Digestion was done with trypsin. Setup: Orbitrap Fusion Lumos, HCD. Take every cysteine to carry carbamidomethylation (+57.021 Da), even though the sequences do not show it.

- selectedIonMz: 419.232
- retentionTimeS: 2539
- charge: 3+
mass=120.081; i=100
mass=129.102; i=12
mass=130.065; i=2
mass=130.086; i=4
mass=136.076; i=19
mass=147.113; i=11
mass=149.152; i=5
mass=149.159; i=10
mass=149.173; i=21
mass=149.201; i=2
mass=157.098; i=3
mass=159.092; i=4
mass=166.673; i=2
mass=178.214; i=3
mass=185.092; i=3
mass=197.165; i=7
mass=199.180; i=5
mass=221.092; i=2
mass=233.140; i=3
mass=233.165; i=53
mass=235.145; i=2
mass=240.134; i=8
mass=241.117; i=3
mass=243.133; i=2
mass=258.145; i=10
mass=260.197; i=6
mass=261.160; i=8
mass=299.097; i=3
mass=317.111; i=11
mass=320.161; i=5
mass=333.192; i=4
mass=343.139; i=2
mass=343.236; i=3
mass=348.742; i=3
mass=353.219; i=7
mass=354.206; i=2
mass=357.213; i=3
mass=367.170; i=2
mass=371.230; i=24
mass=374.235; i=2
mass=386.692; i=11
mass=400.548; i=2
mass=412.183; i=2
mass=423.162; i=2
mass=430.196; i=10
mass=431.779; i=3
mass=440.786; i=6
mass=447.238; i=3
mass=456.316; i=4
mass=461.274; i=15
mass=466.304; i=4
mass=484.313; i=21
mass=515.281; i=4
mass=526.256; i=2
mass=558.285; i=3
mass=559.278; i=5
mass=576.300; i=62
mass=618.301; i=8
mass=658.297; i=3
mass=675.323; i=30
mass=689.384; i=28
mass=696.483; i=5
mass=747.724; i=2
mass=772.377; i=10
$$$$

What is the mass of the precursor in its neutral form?
1254.674 Da = 3 × (m/z − 1.00728).

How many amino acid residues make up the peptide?
11 amino acid residues.

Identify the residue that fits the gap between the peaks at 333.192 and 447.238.
Subtraction gives 114.046, which matches the residue mass of asparagine (N) (114.043).

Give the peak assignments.
147.113: y1 | 333.192: y2 | 447.238: y3 | 618.301: y5 | 675.323: y6 | 772.377: y7 | 386.692: y7++ | 258.145: b2 | 371.230: b3 | 484.313: b4 | 129.102: y1-H2O | 130.086: y1-NH3 | 658.297: y6-NH3 | 240.134: b2-H2O | 241.117: b2-NH3 | 353.219: b3-H2O | 354.206: b3-NH3 | 466.304: b4-H2O | 343.236: a3 | 456.316: a4 | 343.139: internal GGNN | 159.092: W immonium

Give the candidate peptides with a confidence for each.
KEILPGGNNWK (0.99)

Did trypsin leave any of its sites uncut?
Yes; the enzyme missed 1, after K1.

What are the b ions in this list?
b2, b3 and b4.